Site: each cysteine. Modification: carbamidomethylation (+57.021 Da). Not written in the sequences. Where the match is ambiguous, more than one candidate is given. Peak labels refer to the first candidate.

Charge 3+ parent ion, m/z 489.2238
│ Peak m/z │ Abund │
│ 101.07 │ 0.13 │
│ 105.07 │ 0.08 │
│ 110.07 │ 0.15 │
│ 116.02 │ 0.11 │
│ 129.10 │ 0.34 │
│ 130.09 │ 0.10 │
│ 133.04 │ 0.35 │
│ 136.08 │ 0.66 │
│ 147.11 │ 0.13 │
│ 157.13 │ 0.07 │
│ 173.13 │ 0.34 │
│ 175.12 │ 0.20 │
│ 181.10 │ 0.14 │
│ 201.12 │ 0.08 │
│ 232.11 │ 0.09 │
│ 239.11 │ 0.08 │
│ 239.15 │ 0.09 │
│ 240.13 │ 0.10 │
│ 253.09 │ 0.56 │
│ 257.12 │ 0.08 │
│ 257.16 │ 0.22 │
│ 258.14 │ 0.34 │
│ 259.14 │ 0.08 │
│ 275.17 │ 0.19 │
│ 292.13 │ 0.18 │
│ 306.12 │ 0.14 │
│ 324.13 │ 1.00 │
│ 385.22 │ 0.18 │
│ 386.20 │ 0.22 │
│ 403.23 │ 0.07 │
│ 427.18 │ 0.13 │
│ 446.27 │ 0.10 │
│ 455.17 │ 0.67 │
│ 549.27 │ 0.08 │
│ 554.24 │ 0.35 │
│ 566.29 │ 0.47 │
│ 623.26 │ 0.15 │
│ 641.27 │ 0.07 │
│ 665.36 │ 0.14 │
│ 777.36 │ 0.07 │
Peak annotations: y1 (147.11) | y2 (275.17) | y3 (403.23) | y4 (566.29) | y5 (665.36) | b2 (253.09) | b3 (324.13) | b4 (455.17) | b5 (554.24) | b6 (641.27) | y1-H2O (129.10) | y1-NH3 (130.09) | y2-H2O (257.16) | y2-NH3 (258.14) | y3-H2O (385.22) | y3-NH3 (386.20) | y4-NH3 (549.27) | b3-H2O (306.12) | b6-H2O (623.26) | a4 (427.18) | int(QQ) (257.12) | int(YQ) (292.13) | Imm-Q (101.07) | Imm-H (110.07) | Imm-C(cam) (133.04) | Imm-Y (136.08)
Proposed peptide: DHAMVSCVYQQK
Confidence: secure
Modifications: only the fixed ones
Elemental formula: C61H96N18O20S2
Theoretical neutral mass: 1464.6490 Da
Precursor error: +0.4 ppm
Bonds covered: 10 of 11
Organism: Neurospora crassa
Precursor neutral mass: 1464.650 Da
Order not fixed by the main ion series: D1-H2

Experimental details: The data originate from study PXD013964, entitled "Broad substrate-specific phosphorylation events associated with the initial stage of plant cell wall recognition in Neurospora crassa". Taxonomy: Neurospora crassa. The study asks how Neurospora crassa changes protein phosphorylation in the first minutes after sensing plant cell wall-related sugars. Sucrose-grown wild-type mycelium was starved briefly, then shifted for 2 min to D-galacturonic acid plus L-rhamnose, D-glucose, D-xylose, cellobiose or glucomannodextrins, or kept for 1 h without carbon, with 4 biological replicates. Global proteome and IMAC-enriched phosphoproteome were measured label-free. The sample: strain: FGSC 2489; genotype: wild type; medium: Vogel's salts, pre-grown on 2% sucrose; treatment: cellobiose; dose: 0.5%; time: 2 minute. Enzyme: trypsin. The mass spectrometer used for acquisition was Q Exactive.